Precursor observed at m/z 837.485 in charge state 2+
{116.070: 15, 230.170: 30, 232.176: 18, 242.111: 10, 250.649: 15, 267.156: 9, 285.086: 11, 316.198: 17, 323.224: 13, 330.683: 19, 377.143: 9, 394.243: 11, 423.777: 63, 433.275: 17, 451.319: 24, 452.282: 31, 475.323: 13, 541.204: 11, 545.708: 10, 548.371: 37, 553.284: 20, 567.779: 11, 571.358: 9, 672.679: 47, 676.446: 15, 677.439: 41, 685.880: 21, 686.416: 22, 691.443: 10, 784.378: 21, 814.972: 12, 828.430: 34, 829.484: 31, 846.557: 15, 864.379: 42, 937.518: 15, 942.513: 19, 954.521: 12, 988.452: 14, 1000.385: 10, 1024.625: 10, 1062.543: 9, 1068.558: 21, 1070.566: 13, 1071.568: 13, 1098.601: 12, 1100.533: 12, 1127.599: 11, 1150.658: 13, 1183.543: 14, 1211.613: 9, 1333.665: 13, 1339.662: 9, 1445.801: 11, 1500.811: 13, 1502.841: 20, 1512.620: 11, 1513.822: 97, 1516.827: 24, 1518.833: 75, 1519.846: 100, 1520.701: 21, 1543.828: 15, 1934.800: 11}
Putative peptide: [TMTpro]-FFGGDR[Methyl]GAPK[TMTpro]
Reliability: tentative
Interpreted peaks:
{116.070: 15 (?), 230.170: 30 (?), 232.176: 18 (?), 242.111: 10 (?), 250.649: 15 (?), 267.156: 9 (?), 285.086: 11 (?), 316.198: 17 (?), 323.224: 13 (?), 330.683: 19 (?), 377.143: 9 (?), 394.243: 11 (?), 423.777: 63 (y5²⁺), 433.275: 17 (?), 451.319: 24 (y1), 452.282: 31 (b1), 475.323: 13 (?), 541.204: 11 (?), 545.708: 10 (?), 548.371: 37 (y2), 553.284: 20 (?), 567.779: 11 (?), 571.358: 9 (a2), 672.679: 47 (?), 676.446: 15 (?), 677.439: 41 (?), 685.880: 21 (?), 686.416: 22 (?), 691.443: 10 (?), 784.378: 21 (?), 814.972: 12 (?), 828.430: 34 (?), 829.484: 31 (?), 846.557: 15 (?), 864.379: 42 (?), 937.518: 15 (?), 942.513: 19 (?), 954.521: 12 (?), 988.452: 14 (?), 1000.385: 10 (?), 1024.625: 10 (?), 1062.543: 9 (?), 1068.558: 21 (?), 1070.566: 13 (?), 1071.568: 13 (?), 1098.601: 12 (?), 1100.533: 12 (?), 1127.599: 11 (?), 1150.658: 13 (?), 1183.543: 14 (?), 1211.613: 9 (?), 1333.665: 13 (?), 1339.662: 9 (?), 1445.801: 11 (?), 1500.811: 13 (?), 1502.841: 20 (?), 1512.620: 11 (?), 1513.822: 97 (?), 1516.827: 24 (?), 1518.833: 75 (?), 1519.846: 100 (?), 1520.701: 21 (?), 1543.828: 15 (?), 1934.800: 11 (?)}

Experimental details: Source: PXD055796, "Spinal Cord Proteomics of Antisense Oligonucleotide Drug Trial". The sample was obtained from Homo sapiens. Experimental condition: run type: fraction series; material: spinal cord tissue; extract: high-pH reversed-phase peptide fraction; fraction: 24. The protease here was trypsin. Fragmentation: HCD; instrument: Orbitrap Astral.